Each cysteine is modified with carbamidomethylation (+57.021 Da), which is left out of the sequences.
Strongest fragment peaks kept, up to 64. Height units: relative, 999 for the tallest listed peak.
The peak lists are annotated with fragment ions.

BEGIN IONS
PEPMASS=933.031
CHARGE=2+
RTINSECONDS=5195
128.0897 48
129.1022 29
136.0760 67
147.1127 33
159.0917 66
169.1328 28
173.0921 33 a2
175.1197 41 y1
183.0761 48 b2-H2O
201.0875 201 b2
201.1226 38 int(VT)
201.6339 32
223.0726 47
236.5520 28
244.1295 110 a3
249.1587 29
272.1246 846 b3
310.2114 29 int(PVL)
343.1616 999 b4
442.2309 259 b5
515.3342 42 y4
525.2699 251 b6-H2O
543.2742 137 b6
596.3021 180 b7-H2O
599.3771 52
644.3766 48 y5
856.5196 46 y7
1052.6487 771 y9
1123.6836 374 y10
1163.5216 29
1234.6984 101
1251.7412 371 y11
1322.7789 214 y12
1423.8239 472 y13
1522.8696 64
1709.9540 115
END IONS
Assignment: [+27.9949]-TAAAVTAQAPVLVENLLR
Certainty: 90%
Theoretical neutral mass: 1864.0418 Da
Bonds covered: 12 of 17
From protein: FAD/NAD(P)-binding domain-containing protein (SMACR_07747, A0A8S8ZJ76)
Protein positions: 357-374

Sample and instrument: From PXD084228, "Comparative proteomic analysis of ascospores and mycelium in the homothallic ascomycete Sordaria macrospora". Biological source: Sordaria macrospora. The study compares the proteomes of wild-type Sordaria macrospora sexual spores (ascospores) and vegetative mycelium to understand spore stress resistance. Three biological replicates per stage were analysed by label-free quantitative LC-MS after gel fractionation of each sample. The sample: genotype: wild type; medium: SWG medium. Peptides were produced with trypsin as the protease. For these measurements the instrument was Q Exactive HF and fragmentation was done by HCD.